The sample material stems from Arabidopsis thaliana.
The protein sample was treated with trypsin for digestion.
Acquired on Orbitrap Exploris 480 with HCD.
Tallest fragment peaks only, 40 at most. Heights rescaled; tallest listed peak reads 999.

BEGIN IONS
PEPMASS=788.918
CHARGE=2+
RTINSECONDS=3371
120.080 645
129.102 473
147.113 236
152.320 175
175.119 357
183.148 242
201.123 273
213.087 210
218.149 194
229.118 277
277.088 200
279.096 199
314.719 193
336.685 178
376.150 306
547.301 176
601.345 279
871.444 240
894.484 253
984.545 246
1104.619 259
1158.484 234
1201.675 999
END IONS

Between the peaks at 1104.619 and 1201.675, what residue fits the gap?
A residue mass of 97.053, that of proline (P), matches the observed gap of 97.056.

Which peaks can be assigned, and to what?
| m/z | ion |
|---|---|
| 147.113 | y1 |
| 218.149 | y2 |
| 547.301 | y5 |
| 894.484 | y8 |
| 1104.619 | y10 |
| 1201.675 | y11 |
| 601.345 | y11^2+ |
| 229.118 | b2 |
| 376.150 | b3 |
| 129.102 | y1-H2O |
| 201.123 | a2 |
| 120.080 | immonium F |

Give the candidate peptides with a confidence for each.
* VEM[Oxidation]PPLSFLTDLAK (secure)

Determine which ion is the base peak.
For m/z 1201.675, the assignment is y11: the last 11 residues (PPLSFLTDLAK), charge 1+.

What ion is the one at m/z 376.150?
m/z 376.150: b3, the first 3 residues (VEM), charge 1+.